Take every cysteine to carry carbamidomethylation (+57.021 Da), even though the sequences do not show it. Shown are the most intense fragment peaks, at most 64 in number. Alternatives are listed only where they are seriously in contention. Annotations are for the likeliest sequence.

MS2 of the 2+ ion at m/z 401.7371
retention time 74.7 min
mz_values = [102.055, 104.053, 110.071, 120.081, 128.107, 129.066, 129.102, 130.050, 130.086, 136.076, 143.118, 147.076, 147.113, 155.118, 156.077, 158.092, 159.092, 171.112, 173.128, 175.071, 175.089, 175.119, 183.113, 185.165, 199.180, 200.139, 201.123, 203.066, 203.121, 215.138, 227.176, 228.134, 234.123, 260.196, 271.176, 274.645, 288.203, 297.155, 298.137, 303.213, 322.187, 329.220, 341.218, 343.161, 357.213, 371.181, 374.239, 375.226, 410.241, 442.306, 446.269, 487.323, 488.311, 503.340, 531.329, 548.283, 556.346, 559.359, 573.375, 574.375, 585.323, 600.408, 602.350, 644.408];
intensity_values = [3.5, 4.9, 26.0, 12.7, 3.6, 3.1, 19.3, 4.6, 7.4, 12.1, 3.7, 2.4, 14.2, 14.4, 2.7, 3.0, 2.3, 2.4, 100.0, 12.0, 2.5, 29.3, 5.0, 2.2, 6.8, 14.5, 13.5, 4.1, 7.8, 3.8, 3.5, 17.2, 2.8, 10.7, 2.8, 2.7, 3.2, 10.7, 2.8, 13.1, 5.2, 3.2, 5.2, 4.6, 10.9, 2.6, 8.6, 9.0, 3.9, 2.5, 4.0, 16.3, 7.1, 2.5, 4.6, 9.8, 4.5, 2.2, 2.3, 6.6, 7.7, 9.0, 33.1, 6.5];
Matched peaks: 147.113 is y1 +K, 260.196 is y2 +L, 375.226 is y3 +S[Formyl], 488.311 is y4 +L, 602.350 is y5 +N, 201.123 is b2 +SL, 129.102 is y1-H2O, 130.086 is y1-NH3, 357.213 is y3-H2O, 585.323 is y5-NH3, 183.113 is b2-H2O, 297.155 is b3-H2O, 298.137 is b3-NH3, 410.241 is b4-H2O, 173.128 is a2, 200.139 is int(LN-CO), 228.134 is int(LN), 341.218 is int(LNL), 343.161 is int(NLS[Formyl])
Putative IDs:
1) SLNLS[Formyl]LK	fairly high
Modified residues: formylation on S5 | Calculated monoisotopic mass: 801.4596 Da | Mass error: +0.0 ppm | Explained intensity: 51% | Backbone bonds with an ion: 5 of 6 | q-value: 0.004 | Precursor neutral mass: 801.460 Da | Order not shown by the fragments: S1-L2

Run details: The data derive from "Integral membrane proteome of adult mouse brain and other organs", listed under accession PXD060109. In terms of species, the sample is from Mus musculus. Sample details: genotype: wild type; material: spleen; extract: integral membrane fraction (carbonate-extracted); time: adult. For digestion, trypsin was used.